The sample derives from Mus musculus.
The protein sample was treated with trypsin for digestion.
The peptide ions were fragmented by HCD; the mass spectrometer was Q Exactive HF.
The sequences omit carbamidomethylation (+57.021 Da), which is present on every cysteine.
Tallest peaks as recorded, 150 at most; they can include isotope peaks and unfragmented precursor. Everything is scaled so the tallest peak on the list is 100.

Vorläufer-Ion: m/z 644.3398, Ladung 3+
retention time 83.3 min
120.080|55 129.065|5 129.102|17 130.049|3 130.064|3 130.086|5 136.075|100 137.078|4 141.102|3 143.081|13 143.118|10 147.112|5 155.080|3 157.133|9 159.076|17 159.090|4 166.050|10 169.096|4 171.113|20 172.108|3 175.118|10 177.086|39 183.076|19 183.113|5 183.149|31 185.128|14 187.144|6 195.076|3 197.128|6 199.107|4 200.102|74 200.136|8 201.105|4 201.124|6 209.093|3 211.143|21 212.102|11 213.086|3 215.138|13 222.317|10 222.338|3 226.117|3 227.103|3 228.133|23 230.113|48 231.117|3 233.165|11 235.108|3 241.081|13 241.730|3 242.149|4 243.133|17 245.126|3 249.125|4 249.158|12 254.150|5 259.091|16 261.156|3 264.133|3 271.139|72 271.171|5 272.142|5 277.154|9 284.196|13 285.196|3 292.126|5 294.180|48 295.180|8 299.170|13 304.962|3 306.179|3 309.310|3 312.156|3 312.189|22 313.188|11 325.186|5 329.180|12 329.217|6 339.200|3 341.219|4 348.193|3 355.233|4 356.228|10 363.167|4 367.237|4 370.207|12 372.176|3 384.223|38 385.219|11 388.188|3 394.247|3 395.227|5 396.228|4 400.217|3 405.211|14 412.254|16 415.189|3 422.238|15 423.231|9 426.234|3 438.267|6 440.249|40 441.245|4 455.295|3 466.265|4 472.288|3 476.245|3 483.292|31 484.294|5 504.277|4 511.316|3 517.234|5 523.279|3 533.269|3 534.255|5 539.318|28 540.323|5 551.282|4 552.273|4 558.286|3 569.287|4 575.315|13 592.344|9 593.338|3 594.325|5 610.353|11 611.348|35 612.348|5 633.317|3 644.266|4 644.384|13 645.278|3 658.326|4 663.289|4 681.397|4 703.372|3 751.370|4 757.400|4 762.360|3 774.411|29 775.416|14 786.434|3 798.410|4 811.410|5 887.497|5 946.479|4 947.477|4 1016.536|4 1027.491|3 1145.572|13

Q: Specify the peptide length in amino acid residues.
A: Its length is 18 residues.

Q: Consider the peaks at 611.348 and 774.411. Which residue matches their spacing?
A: Taking the difference yields 163.063, in agreement with tyrosine (Y), residue mass 163.063.

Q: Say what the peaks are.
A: {"136.075": "imm(Y)", "137.078": "imm(Y) isotope", "143.081": "int(AA)", "143.118": "int(VA-CO)", "157.133": "int(AL-CO)", "159.076": "y2-H2O", "171.113": "int(VA)", "172.108": "a2", "177.086": "y2", "183.076": "b2-NH3", "183.149": "int(PL-CO)", "185.128": "int(AL)", "187.144": "int(LT-CO)", "197.128": "int(LT-H2O)", "199.107": "int(EP-CO)", "200.102": "b2", "200.136": "int(VQ-CO)", "201.105": "b2 isotope", "209.093": "int(EP-H2O)", "211.143": "int(PL)", "215.138": "int(LT)", "227.103": "int(EP)", "228.133": "int(VQ)", "230.113": "y3-H2O", "231.117": "y3-H2O isotope", "241.081": "int(EE-H2O)", "242.149": "int(VAA)", "243.133": "int(LE)", "249.158": "int(YL-CO)", "259.091": "int(EE)", "264.133": "int(QY-CO)", "271.139": "b3", "272.142": "b3 isotope", "277.154": "int(YL)", "284.196": "int(ALV)", "285.196": "int(ALV) isotope", "292.126": "int(QY)", "294.180": "int(PLT-H2O)", "295.180": "int(PLT-H2O) isotope", "299.170": "int(QVA)", "312.189": "int(PLT)", "313.188": "int(QAL)", "329.180": "y4-H2O", "341.219": "int(LVQ)", "356.228": "a4", "370.207": "int(QVAA)", "372.176": "int(LEE)", "384.223": "b4", "400.217": "int(TQVA)", "405.211": "int(QYL)", "412.254": "int(QALV)", "440.249": "int(PLTQ)", "455.295": "a5", "466.265": "b5-NH3", "483.292": "b5", "484.294": "b5 isotope", "504.277": "int(LVQY)", "534.255": "int(QYLE)", "539.318": "int(PLTQV)", "540.323": "int(PLTQV) isotope", "558.286": "y6-H2O", "593.338": "b6-H2O", "594.325": "b6-NH3", "610.353": "int(PLTQVA)", "611.348": "b6", "612.348": "b6 isotope", "774.411": "b7", "775.416": "b7 isotope", "786.434": "y8", "887.497": "b8", "1016.536": "b9", "1027.491": "y10-NH3", "1145.572": "b10"}

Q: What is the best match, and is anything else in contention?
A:
1) AQALVQYLEEPLTQVAAS, probability 99%

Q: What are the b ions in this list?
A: b2, b3, b4, b5, b6, b7, b8, b9 and b10.

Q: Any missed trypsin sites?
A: Zero.

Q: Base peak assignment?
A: Ion imm(Y) is the peak at m/z 136.075: the immonium ion of tyrosine.